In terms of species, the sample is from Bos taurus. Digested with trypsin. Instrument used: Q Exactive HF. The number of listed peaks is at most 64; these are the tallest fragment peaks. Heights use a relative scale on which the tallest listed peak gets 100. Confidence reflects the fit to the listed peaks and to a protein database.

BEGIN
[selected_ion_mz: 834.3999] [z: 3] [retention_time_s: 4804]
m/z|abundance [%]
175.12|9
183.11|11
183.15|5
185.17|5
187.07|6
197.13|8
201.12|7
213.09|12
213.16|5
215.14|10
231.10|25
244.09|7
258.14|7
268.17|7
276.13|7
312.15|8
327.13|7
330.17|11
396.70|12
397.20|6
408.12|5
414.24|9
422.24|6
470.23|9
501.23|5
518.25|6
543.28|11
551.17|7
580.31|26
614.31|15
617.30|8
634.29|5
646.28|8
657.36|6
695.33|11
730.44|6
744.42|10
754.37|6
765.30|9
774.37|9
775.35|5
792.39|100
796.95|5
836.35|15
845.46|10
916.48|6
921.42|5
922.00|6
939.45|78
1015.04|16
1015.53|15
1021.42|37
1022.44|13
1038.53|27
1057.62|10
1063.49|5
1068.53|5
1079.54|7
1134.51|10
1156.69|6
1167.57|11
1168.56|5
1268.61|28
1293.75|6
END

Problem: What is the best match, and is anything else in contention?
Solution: LTAQEAC[+47.9847]AQGLVTEVFPDGTFQK
Conf.: 0.90

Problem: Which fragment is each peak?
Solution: 183.11 [internal-VT-H2O], 185.17 [internal-LV-CO], 197.13 [b_2-H2O], 201.12 [internal-VT], 213.09 [internal-PD], 213.16 [internal-LV], 215.14 [b_2], 231.10 [internal-TE], 258.14 [y_2-NH3], 268.17 [b_3-H2O], 276.13 [internal-FQ], 312.15 [internal-VTE-H2O], 330.17 [internal-VTE], 396.70 [y_7²⁺], 397.20 [b_4-NH3], 408.12 [internal-C[+47.9847]AQG], 414.24 [b_4], 422.24 [y_3], 470.23 [y_8²⁺], 543.28 [b_5], 580.31 [y_5], 614.31 [b_6], 646.28 [internal-PDGTFQ], 695.33 [y_6], 765.30 [b_7], 774.37 [y_7-H2O], 775.35 [y_7-NH3], 792.39 [y_7], 836.35 [b_8], 939.45 [y_8], 1021.42 [b_10], 1038.53 [y_9], 1134.51 [b_11], 1167.57 [y_10], 1268.61 [y_11]

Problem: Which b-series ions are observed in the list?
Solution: b2, b4, b5, b6, b7, b8, b10 and b11.

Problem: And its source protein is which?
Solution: Enoyl-CoA delta isomerase 2 (ECI2, A0AAA9TZC7), residues 305 to 327.